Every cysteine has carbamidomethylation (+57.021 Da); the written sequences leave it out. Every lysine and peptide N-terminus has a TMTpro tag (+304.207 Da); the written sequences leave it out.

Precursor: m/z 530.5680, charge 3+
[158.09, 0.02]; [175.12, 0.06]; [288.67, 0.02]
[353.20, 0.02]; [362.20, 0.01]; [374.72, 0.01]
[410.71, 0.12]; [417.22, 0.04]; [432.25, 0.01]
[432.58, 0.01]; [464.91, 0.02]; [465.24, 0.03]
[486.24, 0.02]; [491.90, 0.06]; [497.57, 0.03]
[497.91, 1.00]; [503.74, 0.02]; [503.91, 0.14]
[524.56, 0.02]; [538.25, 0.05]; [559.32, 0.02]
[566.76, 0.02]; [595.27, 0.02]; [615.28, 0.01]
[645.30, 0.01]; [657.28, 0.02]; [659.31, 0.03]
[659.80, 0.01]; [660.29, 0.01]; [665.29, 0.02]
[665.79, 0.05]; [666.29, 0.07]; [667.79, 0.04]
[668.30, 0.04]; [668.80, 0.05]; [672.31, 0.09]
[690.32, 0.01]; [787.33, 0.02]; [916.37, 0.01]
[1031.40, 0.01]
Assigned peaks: 175.12: y1, 417.22: y4, 288.67: b2 2+, 353.20: b3 2+, 410.71: b4 2+, 503.74: b6 2+, 158.09: y1-NH3, 486.24: y5-H3PO4, 615.28: y6-H3PO4, 672.31: y7-H3PO4, 787.33: y8-H3PO4, 916.37: y9-H3PO4, 1031.40: y10-H3PO4, 559.32: b2-NH3, 538.25: b7-H3PO4 2+, 566.76: b8-H3PO4 2+, 595.27: b9-H3PO4 2+, 659.31: b10-H3PO4 2+, 497.91: precursor-H3PO4 3+, 524.56: precursor-H2O 3+
Proposed sequence: RDEDGES(ph)GGQR (secure, 99%)
PTMs: phosphorylation on S7
Precursor mass error: +1.2 ppm
Bonds covered: 6 of 10
Protein match: Band 4.1-like protein 1 (EPB41L1, Q9H4G0)
Residues: 455-465
Precursor neutral mass: 1588.682 Da

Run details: Sample: Homo sapiens. SDS lysis, reduction/alkylation, methanol/chloroform precipitation, Lys-C/trypsin digestion, Fe-NTA phosphopeptide enrichment, TMTpro 18plex labelling, high-pH reversed-phase fractionation into 24 fractions, LC-MS/MS on Orbitrap Ascend. Experimental condition: run type: fraction series; extract: Fe-NTA phosphopeptide enrichment; fraction: 17. Enzyme: trypsin. Note that the data were acquired on Orbitrap Ascend with HCD fragmentation.